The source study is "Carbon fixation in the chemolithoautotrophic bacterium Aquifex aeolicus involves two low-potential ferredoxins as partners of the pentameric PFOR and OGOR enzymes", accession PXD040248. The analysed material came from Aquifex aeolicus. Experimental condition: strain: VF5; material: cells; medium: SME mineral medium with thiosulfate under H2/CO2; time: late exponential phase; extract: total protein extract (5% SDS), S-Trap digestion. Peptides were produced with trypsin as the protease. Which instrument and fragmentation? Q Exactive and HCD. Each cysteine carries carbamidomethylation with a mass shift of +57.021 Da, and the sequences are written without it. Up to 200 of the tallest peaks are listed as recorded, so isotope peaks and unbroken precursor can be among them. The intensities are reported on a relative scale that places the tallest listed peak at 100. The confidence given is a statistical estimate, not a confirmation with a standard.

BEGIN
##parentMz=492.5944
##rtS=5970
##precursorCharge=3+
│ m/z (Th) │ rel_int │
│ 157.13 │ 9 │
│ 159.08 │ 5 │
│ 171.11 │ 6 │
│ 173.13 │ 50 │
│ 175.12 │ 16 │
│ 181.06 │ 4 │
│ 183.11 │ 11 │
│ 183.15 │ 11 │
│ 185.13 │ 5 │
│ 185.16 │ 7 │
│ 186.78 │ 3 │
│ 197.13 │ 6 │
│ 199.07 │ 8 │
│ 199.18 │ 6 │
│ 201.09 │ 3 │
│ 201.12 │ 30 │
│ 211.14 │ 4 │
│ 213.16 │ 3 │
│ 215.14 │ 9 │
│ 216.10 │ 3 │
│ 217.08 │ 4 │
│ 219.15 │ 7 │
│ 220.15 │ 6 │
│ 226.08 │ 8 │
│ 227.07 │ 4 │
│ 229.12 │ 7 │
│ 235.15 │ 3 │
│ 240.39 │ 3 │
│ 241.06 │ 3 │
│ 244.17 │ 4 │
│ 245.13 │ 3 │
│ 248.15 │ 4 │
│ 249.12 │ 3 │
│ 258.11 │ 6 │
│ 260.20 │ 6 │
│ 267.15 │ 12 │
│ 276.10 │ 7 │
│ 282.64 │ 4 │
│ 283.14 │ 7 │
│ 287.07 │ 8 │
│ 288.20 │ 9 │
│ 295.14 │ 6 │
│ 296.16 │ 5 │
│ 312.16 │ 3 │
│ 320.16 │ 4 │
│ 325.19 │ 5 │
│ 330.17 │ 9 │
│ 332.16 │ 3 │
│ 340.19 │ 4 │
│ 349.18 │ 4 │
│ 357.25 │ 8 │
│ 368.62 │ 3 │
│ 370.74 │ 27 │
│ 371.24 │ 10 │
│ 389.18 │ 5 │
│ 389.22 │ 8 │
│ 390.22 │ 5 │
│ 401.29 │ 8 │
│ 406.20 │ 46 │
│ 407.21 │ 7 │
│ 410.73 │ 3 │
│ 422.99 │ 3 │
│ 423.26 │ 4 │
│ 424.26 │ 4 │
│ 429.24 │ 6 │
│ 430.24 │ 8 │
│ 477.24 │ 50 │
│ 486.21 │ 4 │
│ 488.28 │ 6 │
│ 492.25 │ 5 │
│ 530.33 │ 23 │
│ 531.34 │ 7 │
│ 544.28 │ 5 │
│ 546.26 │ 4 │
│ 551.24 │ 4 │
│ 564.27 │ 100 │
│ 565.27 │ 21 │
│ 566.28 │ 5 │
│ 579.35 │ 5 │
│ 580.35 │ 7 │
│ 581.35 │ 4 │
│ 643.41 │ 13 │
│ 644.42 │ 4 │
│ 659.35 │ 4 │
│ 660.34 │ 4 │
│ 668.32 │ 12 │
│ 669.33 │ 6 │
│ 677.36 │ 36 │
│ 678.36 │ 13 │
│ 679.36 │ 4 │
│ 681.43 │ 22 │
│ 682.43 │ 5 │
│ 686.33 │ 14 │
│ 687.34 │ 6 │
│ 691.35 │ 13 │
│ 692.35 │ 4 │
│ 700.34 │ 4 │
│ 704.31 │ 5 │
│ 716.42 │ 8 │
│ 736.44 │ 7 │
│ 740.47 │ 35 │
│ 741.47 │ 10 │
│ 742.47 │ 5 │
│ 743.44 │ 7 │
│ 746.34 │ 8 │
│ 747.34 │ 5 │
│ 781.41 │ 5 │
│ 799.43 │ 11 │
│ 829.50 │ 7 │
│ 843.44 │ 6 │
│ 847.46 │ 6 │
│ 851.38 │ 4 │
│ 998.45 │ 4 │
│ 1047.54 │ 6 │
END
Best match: TVEVAEGILSAGSSR (prob. 99%)
Theoretical neutral mass: 1474.7627 Da
Error: -0.9 ppm
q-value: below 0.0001
Fragment matches: internal SA at 159.08 | internal VA at 171.11 | a2 at 173.13 | y1 at 175.12 | b2-H2O at 183.11 | internal AE at 201.09 | b2 at 201.12 | internal SAG at 216.10 | internal VE at 229.12 | y2-NH3 at 245.13 | internal AEG at 258.11 | y6++ at 282.64 | b3-H2O at 312.16 | b3 at 330.17 | y3-NH3 at 332.16 | y3 at 349.18 | y4-NH3 at 389.18 | y4 at 406.20 | y4 iso1 at 407.21 | b4 at 429.24 | y5 at 477.24 | y6-H2O at 546.26 | y6 at 564.27 | y6 iso1 at 565.27 | y6 iso2 at 566.28 | y7-H2O at 659.35 | b7-H2O at 668.32 | b7-H2O iso1 at 669.33 | y7 at 677.36 | y7 iso1 at 678.36 | y7 iso2 at 679.36 | b7 at 686.33 | b7 iso1 at 687.34 | b8-H2O at 781.41 | b8 at 799.43 | y9 at 847.46 | y11 at 1047.54